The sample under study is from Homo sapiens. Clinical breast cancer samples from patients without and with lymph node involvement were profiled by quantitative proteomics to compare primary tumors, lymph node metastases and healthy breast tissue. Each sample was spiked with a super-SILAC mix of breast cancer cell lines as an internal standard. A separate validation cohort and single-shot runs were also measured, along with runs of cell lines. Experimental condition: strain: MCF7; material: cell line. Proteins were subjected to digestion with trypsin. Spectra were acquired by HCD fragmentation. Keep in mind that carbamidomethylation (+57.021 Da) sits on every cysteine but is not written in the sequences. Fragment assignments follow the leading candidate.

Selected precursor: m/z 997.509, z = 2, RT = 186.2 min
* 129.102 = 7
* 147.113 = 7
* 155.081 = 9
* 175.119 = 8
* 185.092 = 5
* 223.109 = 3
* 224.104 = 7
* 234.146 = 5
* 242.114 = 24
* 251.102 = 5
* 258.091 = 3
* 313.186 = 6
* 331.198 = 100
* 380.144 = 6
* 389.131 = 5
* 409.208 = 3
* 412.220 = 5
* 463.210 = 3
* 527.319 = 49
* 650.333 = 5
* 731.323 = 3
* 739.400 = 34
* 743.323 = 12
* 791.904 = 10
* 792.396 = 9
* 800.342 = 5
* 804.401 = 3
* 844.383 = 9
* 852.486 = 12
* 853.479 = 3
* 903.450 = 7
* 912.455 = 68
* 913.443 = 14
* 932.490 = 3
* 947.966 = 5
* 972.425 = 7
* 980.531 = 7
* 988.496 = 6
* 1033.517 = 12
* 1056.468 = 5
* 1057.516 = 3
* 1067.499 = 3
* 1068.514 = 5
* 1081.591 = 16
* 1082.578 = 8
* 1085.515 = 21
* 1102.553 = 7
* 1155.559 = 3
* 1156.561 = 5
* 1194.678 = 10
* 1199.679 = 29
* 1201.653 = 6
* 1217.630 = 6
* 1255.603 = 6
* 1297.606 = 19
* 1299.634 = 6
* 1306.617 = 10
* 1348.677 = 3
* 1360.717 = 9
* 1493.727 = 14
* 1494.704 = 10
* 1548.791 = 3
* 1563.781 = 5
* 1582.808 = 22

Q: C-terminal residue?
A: It is lysine (K).

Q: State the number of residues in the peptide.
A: 19 residues in total.

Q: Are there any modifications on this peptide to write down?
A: No modifications to list.

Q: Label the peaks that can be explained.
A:
y1: 147.113
y2: 234.146
y3: 331.198
y5: 527.319
y7: 739.400
y8: 852.486
y9: 980.531
y10: 1081.591
y11: 1194.678
y14: 1582.808
y14^2: 791.904
y17^2: 912.455
y18^2: 947.966
b5: 412.220
b8: 800.342
b9: 913.443
b12: 1255.603
y1-H2O: 129.102
y3-H2O: 313.186
y17-H2O^2: 903.450
prec-H2O^2: 988.496
int. PG: 155.081
int. SP: 185.092
int. PGS-H2O: 224.104
int. PGS: 242.114
int. PC: 258.091
int. PCM: 389.131
int. PDPV: 409.208
int. PCMLTQ: 731.323

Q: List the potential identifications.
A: VAPGSPCMLTQLPDPVPSK
Estimated confidence: 99%